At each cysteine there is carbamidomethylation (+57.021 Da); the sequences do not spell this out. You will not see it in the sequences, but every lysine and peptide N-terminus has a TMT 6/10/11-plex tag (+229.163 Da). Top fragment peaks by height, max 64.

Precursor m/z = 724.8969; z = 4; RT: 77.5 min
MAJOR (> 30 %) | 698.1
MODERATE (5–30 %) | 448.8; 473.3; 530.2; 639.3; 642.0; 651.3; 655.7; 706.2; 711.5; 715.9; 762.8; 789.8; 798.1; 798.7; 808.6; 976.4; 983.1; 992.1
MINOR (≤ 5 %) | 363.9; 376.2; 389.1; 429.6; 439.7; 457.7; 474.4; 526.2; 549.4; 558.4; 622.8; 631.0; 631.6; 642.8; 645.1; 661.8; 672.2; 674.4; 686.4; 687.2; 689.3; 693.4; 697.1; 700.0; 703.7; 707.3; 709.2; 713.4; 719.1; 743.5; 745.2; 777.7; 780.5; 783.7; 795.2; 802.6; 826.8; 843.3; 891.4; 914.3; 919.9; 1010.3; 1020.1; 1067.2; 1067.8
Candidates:
1. GAPAISSTPAEAELAGEGISINTGPK (confidence 99%)
Molecular formula: C120[13C]8H212N30[15N]2O43; Precursor error: -0.4 ppm; Matched intensity: 54%; From protein: Phosducin-like protein (Pdcl, Q9DBX2); Protein's organism: Mus musculus; Measured neutral mass: 2895.558 Da
Peak identities: y(2) +PK at 473.3 | y(3) +G at 530.2 | y(5) +NT at 745.2 | y(11) 2+ at 651.3 | y(13) 2+ +LA at 743.5 | y(15) 2+ +AE at 843.3 | y(18) 2+ +PAE at 992.1 | b(4) at 526.2 | b(5) +I at 639.3 | b(8) +SST at 914.3 | b(14) 2+ at 762.8 | b(15) 2+ +A at 798.1 | b(16) 2+ +G at 826.8 | b(17) 2+ +E at 891.4 | b(18) 2+ +G at 919.9 | b(19) 2+ +I at 976.4 | b(20) 2+ +S at 1020.1 | a(6) or b(13)-NH3 2+ at 698.1 | y(2) isotope at 474.4

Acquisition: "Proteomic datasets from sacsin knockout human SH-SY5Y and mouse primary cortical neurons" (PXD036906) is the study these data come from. Sample origin: Mus musculus. Enzymatic digestion was performed using trypsin. Dissociation method: CID. Fragments were measured at unit resolution, so match them within 0.5 m/z.